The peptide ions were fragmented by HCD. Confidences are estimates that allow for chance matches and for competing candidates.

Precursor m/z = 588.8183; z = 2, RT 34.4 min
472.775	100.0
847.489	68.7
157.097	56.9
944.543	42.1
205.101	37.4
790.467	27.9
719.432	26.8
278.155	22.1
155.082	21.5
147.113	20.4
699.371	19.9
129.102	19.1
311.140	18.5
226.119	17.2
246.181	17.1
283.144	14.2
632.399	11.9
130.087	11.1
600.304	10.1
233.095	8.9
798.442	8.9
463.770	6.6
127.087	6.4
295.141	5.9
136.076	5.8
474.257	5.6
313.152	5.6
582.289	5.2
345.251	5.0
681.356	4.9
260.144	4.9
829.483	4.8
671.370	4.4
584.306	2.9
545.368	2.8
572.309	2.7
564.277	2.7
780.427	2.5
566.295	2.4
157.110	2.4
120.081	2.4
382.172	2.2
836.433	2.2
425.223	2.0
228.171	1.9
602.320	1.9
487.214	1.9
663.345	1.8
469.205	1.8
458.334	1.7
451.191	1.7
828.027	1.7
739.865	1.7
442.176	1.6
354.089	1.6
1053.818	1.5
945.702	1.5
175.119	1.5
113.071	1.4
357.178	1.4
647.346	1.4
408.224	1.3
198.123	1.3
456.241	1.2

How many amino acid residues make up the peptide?
12 residues long.

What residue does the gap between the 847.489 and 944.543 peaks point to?
It works out to 97.054, which fits proline (P) (residue mass 97.053).

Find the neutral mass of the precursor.
(m/z − 1.00728) × 2 = 1175.622 Da.

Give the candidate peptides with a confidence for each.
TMPGASSSLVVK - confident

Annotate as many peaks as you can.
472.775: y10²⁺, 847.489: y9, 944.543: y10, 205.101: a2, 790.467: y8, 719.432: y7, 155.082: internal PG, 147.113: y1, 129.102: y1-H2O, 226.119: internal PGA, 246.181: y2, 632.399: y6, 130.087: y1-NH3, 233.095: b2, 463.770: y10-H2O²⁺, 127.087: internal PG-CO, 313.152: internal PGAS, 345.251: y3, 829.483: y9-H2O, 545.368: y5, 228.171: y2-H2O, 487.214: internal PGASSS, 458.334: y4

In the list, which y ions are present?
y1, y2, y3, y4, y5, y6, y7, y8, y9 and y10.

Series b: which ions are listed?
b2.

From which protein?
CUGBP Elav-like family member 4 (CELF4, Q9BZC1), residues 217 to 228; it is shared, with other genes numbering 1.